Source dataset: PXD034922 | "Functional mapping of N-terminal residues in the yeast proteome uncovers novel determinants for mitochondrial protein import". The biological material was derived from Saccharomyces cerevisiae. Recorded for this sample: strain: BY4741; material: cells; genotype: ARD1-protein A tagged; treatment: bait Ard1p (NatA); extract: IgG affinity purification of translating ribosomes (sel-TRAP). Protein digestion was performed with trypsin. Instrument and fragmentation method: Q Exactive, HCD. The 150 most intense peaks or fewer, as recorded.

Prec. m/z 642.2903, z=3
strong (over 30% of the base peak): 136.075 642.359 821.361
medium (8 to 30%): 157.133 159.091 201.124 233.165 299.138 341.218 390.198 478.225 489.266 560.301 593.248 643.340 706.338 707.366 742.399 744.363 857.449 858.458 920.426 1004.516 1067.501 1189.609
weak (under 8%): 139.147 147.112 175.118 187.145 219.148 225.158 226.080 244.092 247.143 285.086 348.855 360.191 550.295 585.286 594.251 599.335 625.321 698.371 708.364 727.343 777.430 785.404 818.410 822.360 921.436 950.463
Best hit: ALEDDSASWDQFAVNEK
Confidence: strong
Competing matches: nothing close
Chemical formula: C83H121N21O32
Theoretical neutral mass: 1923.8487 Da
Matched intensity: 20%
Backbone bonds with an ion: 6 of 16
Source protein: PAB1-binding protein 1 (PBP1, P53297)
Residues: 208-224
Observed mass: 1923.849 Da
Stretches of unproven order: A1-W9, D10-Q11, N15-E16
Fragment assignments:
| m/z | ion |
|---|---|
| 147.11 | y1 |
| 157.13 | a2 |
| 159.09 | Imm-W |
| 390.20 | y3 |
| 489.27 | y4 |
| 560.30 | y5 |
| 707.37 | y6 |
| 708.36 | y6 M+1 |
| 818.41 | y7-NH3 |
| 950.46 | y8 |
Apparently also in the isolation window: KVWENSIFVDLDESSR [z=3] - y1 175.12, y4 478.23, y5 593.25, y6 706.34, b6 744.36, y7 821.36, b7 857.45, y8 920.43, b8 1004.52, y9 1067.50